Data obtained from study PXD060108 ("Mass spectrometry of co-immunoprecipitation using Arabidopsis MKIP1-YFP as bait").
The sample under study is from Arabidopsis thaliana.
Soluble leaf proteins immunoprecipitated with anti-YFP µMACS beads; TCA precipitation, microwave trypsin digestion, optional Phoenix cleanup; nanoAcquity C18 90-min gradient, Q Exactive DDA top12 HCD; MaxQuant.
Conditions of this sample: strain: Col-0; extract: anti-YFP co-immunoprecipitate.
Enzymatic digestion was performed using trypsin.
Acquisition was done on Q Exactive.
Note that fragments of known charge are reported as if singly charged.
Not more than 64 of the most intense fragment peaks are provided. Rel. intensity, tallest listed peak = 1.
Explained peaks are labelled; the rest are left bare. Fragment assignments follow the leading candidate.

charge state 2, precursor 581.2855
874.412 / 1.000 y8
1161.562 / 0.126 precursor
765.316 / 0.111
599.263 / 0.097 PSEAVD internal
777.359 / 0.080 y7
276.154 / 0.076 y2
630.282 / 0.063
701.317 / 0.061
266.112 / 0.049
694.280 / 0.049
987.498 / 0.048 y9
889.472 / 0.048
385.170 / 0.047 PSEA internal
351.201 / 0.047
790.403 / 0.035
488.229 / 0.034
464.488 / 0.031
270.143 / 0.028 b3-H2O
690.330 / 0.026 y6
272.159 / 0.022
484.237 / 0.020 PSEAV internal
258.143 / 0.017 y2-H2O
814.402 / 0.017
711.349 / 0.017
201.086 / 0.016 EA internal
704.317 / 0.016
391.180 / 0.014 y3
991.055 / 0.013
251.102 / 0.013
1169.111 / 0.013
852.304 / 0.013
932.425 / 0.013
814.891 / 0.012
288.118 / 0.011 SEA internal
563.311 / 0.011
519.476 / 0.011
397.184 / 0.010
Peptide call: SSLPSEAVDEK
Probability correct: 0.99
Alternative assignments: none close
Formula: C48H80N12O21 | Precursor mass error: +0.3 ppm | Matched intensity: 69% | Bonds covered: 6 of 10 | Observed mass: 1160.556 Da | Order not fixed by the main ion series: E6-V8, E10-K11